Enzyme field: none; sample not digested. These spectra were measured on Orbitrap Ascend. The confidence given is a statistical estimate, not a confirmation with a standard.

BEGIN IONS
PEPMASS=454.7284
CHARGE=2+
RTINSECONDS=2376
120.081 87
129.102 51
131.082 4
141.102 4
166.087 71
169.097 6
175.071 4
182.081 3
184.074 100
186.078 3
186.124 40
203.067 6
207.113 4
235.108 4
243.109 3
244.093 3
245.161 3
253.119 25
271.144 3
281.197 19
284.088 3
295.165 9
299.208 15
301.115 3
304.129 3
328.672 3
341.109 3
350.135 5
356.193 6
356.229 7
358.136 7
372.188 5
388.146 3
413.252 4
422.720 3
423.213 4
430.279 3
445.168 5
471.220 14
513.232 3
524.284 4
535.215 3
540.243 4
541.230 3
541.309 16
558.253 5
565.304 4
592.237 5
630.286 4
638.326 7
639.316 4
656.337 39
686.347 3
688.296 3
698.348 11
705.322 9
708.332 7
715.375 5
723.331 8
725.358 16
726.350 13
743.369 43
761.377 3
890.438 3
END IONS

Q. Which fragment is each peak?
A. [(166.087, "y1"), (253.119, "y2"), (723.331, "y7"), (186.124, "b2"), (299.208, "b3"), (356.229, "b4"), (413.252, "b5"), (541.309, "b6"), (656.337, "b7"), (328.672, "b7²⁺"), (743.369, "b8"), (372.188, "b8²⁺"), (235.108, "y2-H2O"), (350.135, "y3-H2O"), (535.215, "y5-H2O"), (592.237, "y6-H2O"), (705.322, "y7-H2O"), (169.097, "b2-NH3"), (281.197, "b3-H2O"), (524.284, "b6-NH3"), (638.326, "b7-H2O"), (639.316, "b7-NH3"), (725.358, "b8-H2O"), (726.350, "b8-NH3"), (715.375, "a8"), (175.071, "int DS-CO"), (203.067, "int DS"), (243.109, "int GGQ"), (244.093, "int QD"), (301.115, "int GQD"), (356.193, "int LGGQ"), (358.136, "int GGQD"), (388.146, "int GQDS"), (120.081, "F immonium")]

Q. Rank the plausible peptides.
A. GKLGGQDSF (secure, 99%)

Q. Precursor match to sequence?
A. Error +2.5 ppm vs. calculated m/z 454.7272.

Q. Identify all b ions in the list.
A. b2, b3, b4, b5, b6, b7 and b8.

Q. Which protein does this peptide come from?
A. Protein C-ets-1 (ETS1, P14921), residues 244 to 252.

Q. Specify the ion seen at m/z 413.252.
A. m/z 413.252 is b5: the first 5 residues (GKLGG), charge 1+.